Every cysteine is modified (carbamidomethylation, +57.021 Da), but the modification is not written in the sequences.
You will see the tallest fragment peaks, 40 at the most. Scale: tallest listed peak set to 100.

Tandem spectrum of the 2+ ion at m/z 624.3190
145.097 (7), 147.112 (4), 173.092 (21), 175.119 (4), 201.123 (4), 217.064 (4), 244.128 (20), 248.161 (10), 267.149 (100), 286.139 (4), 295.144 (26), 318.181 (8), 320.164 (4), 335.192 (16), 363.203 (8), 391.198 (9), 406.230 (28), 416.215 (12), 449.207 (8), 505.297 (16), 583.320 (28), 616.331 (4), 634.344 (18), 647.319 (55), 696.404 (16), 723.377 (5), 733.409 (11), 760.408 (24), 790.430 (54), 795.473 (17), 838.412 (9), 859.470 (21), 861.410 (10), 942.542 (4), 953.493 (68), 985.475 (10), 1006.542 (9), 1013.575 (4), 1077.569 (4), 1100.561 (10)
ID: FFYGVEVASTK
Confidence: 99%
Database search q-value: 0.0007 | Source protein: Major outer membrane protein (Bd0427, Q6MQN4) | Organism: Bdellovibrio bacteriovorus | Order not fixed by the main ion series: none
Peaks accounted for: 147.11 y1; 248.16 y2; 267.15 a2; 286.14 internal GVE; 295.14 b2; 335.19 y3; 406.23 y4; 505.30 y5; 616.33 y6-H2O; 634.34 y6; 733.41 y7; 790.43 y8; 953.49 y9; 1100.56 y10

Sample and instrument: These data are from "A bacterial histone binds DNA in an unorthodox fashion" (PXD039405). Sample details: organism: Bdellovibrio bacteriovorus; material: cells; extract: whole cell extract; method: Q Exactive, HCD, 120 min gradient. Digestion: trypsin. Fragmentation by HCD.